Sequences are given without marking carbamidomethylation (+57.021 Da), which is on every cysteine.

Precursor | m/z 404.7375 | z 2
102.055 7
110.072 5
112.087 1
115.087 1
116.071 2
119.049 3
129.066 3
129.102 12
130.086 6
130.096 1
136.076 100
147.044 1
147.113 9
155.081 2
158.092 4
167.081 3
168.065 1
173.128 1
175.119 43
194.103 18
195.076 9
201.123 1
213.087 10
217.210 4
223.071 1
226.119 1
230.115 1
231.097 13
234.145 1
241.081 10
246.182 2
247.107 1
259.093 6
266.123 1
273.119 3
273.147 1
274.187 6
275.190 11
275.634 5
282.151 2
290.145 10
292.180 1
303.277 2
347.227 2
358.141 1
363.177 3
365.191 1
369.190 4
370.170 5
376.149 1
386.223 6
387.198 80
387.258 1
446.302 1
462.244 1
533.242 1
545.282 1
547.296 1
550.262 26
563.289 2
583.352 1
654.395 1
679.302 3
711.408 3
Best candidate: PGAHVTVK (90%)
PTMs: none | Organism: Homo sapiens | Measured neutral mass: 807.460 Da | Stretches of unproven order: none
Labelled peaks:
102.055 7 none
110.072 5 imm. H
112.087 1 none
115.087 1 none
116.071 2 none
119.049 3 none
129.066 3 none
129.102 12 y1-H2O
130.086 6 y1-NH3
130.096 1 none
136.076 100 none
147.044 1 none
147.113 9 y1
155.081 2 b2
158.092 4 none
167.081 3 none
168.065 1 none
173.128 1 none
175.119 43 none
194.103 18 none
195.076 9 none
201.123 1 none
213.087 10 none
217.210 4 none
223.071 1 none
226.119 1 b3
230.115 1 none
231.097 13 none
234.145 1 none
241.081 10 none
246.182 2 y2
247.107 1 none
259.093 6 none
266.123 1 none
273.119 3 none
273.147 1 b6-H2O^2
274.187 6 none
275.190 11 none
275.634 5 none
282.151 2 b6^2
290.145 10 none
292.180 1 y5^2
303.277 2 none
347.227 2 y3
358.141 1 none
363.177 3 b4
365.191 1 none
369.190 4 none
370.170 5 none
376.149 1 none
386.223 6 none
387.198 80 none
387.258 1 none
446.302 1 y4
462.244 1 b5
533.242 1 none
545.282 1 b6-H2O
547.296 1 none
550.262 26 none
563.289 2 b6
583.352 1 y5
654.395 1 y6
679.302 3 none
711.408 3 y7

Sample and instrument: Taxon: Homo sapiens. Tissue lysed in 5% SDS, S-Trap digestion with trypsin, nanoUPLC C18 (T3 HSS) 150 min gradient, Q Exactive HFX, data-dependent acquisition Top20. The sample: material: brain tissue; clinical group: control. Proteins were cut into peptides with trypsin. Method used for fragmentation: HCD.